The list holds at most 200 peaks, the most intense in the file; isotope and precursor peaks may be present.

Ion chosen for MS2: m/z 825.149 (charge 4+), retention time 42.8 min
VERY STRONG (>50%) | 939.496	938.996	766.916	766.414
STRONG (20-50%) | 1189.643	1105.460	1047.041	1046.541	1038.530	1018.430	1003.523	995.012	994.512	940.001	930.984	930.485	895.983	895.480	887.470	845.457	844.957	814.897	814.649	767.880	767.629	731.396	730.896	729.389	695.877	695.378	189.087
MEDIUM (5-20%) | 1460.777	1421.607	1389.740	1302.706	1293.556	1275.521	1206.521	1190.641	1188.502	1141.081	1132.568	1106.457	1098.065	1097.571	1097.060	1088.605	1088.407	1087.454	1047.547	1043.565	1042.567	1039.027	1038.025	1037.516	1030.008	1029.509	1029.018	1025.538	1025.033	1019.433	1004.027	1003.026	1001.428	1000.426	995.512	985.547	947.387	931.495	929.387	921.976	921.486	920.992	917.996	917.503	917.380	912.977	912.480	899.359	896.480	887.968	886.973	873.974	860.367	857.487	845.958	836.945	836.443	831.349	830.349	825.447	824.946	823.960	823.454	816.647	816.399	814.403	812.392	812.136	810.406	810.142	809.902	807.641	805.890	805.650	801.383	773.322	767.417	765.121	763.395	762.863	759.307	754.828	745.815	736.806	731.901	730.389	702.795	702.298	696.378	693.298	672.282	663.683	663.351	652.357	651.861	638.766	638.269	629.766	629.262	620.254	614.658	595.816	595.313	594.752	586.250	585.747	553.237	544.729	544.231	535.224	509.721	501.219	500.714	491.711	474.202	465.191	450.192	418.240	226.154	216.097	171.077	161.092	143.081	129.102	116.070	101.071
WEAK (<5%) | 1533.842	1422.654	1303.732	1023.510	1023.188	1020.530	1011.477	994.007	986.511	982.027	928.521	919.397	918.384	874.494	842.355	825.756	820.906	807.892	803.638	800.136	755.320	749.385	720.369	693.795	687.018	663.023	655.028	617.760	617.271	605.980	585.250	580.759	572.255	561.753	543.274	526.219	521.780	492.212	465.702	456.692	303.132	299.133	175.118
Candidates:
1. STPKEDDSSASTSQSTR[+0.9840]AASIFGGAKPVDTAAR (prob. 99%)
Calculated monoisotopic mass: 3296.5757 Da
Share of listed intensity explained: 71%
Protein: Eukaryotic translation initiation factor 4B (EIF4B, P23588)
Neutral mass: 3296.567 Da
Identified fragments:
| m/z | ion |
|---|---|
| 766.414 | y(16)++ |
| 766.916 | y(16)++ 13C |
| 939.496 | y(19)++ 13C |
| 938.996 | y(19)++ |
| 731.396 | y(15)++ 13C |
| 730.896 | y(15)++ |
| 930.984 | y(19)-NH3++ 13C |
| 895.480 | y(18)++ |
| 729.389 | y(7) |
| 189.087 | b(2) |
| 895.983 | y(18)++ 13C |
| 930.485 | y(19)-NH3++ |
| 695.378 | y(14)++ |
| 845.457 | y(17)++ 13C |
| 1047.041 | y(21)++ 13C |
| 1018.430 | b(10) |
| 995.012 | y(20)-NH3++ 13C |
| 940.001 | y(19)++ 13C2 |
| 994.512 | y(20)-NH3++ |
| 1038.530 | y(21)-NH3++ 13C |
| 887.470 | y(18)-NH3++ 13C |
| 1003.523 | y(20)++ 13C |
| 1046.541 | y(21)++ |
| 844.957 | y(17)++ |
| 695.877 | y(14)++ 13C |
| 1189.643 | y(12) |
| 1105.460 | b(11) |
| 1003.026 | y(20)++ |
| 1038.025 | y(21)-NH3++ |
| 418.240 | y(4) |
| 1042.567 | y(11) |
| 1019.433 | b(10) 13C |
| 896.480 | y(18)++ 13C2 |
| 594.752 | b(12)-H2O++ |
| 836.443 | y(17)-NH3++ |
| 161.092 | a(2) |
| 595.313 | y(12)++ |
| 1190.641 | y(12) 13C |
| 836.945 | y(17)-NH3++ 13C |
| 500.714 | b(10)-H2O++ |
| 1087.454 | b(11)-H2O |
| 767.417 | y(16)++ 13C2 |
| 1004.027 | y(20)++ 13C2 |
| 886.973 | y(18)-NH3++ |
| 638.269 | b(13)-H2O++ |
| 544.231 | b(11)-H2O++ |
| 730.389 | y(7) 13C |
| 544.729 | b(11)-H2O++ 13C |
| 995.512 | y(20)-NH3++ 13C2 |
| 929.387 | b(9)-H2O |
| 1047.547 | y(21)++ 13C2 |
| 216.097 | int SQ |
| 947.387 | b(9) |
| 1043.565 | y(11) 13C |
| 1025.538 | y(11)-NH3 |
| 1000.426 | b(10)-H2O |
| 1106.457 | b(11) 13C |
| 651.861 | y(13)++ |
| 465.191 | b(9)-H2O++ |
| 553.237 | b(11)++ |
| 702.298 | b(14)-H2O++ |
| 1097.571 | y(22)++ 13C |
| 1188.502 | b(12)-H2O |
| 226.154 | int PK |
| 860.367 | b(8) |
| 845.958 | y(17)++ 13C2 |
| 731.901 | y(15)++ 13C2 |
| 1293.556 | b(13) |
| 1389.740 | y(14) |
| 595.816 | y(12)++ 13C |
| 501.219 | b(10)-H2O++ 13C |
| 143.081 | int AA |
| 1275.521 | b(13)-H2O |
| 638.766 | b(13)-H2O++ 13C |
| 509.721 | b(10)++ |
| 652.357 | y(13)++ 13C |
| 773.322 | b(7) |
| 171.077 | b(2)-H2O |
| 1039.027 | y(21)-NH3++ 13C2 |
| 1206.521 | b(12) |
| 887.968 | y(18)-NH3++ 13C2 |
| 857.487 | y(8) |
| 101.071 | immonium Q |
| 1421.607 | b(14) |
| 1302.706 | y(13) |
| 696.378 | y(14)++ 13C2 |
| 1097.060 | y(22)++ |
| 702.795 | b(14)-H2O++ 13C |
| 672.282 | int PKEDDS |
| 745.815 | b(15)-H2O++ |
| 985.547 | y(10) |
| 474.202 | b(9)++ |
| 1098.065 | y(22)++ 13C2 |
| 754.828 | b(15)++ |
| 1460.777 | y(15) |
| 1001.428 | b(10)-H2O 13C |
| 919.397 | b(18)++ |
| 820.906 | prec-NH3++++ |
| 755.320 | b(7)-H2O |
| 521.780 | y(11)++ |
| 585.250 | int PKEDD |
| 928.521 | y(9) |
| 303.132 | int SQS |
| 842.355 | b(8)-H2O |
| 175.118 | y(1) |
| 994.007 | y(20)-H2O++ |
| 543.274 | b(5) |

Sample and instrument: In terms of species, the sample is from Homo sapiens. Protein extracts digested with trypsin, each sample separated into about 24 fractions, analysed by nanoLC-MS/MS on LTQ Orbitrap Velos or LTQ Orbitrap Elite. Digestion enzyme: trypsin. Tandem mass spectra were obtained by HCD.